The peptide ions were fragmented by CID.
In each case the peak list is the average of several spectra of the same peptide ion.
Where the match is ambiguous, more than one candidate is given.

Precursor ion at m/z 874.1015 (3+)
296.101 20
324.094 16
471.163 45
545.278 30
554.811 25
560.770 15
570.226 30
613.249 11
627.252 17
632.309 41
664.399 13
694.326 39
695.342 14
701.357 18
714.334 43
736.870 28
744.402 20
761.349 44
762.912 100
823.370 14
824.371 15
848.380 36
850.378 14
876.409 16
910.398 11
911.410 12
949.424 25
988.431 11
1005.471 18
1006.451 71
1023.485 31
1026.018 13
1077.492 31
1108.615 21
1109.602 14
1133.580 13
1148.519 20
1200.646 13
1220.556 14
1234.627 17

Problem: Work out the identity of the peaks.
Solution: 545.278 is y4, 632.309 is y5 +S, 761.349 is y6 +E, 848.380 is y7 +S, 949.424 is y8 +T, 1006.451 is y9 +G, 1077.492 is y10 +A, 1148.519 is y11 +A, 694.326 is y14 2+ +PAA, 1026.018 is y21 2+, 324.094 is b2 +C[Carbamidomethyl]Y, 471.163 is b3 +F, 570.226 is b4 +V, 627.252 is b5 +G, 823.370 is b7 +PV, 910.398 is b8 +S, 1023.485 is b9 +L, 988.431 is y9-H2O, 1005.471 is b9-H2O, 296.101 is a2, 824.371 is b7 isotope, 911.410 is b8 isotope

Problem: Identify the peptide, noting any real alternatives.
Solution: C[Carbamidomethyl]YFVGPVSLPLPAAAAGTSESPC[Carbamidomethyl]IR (99%)

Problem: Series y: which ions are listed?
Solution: y4, y5, y6, y7, y8, y9, y10, y11, y14 and y21.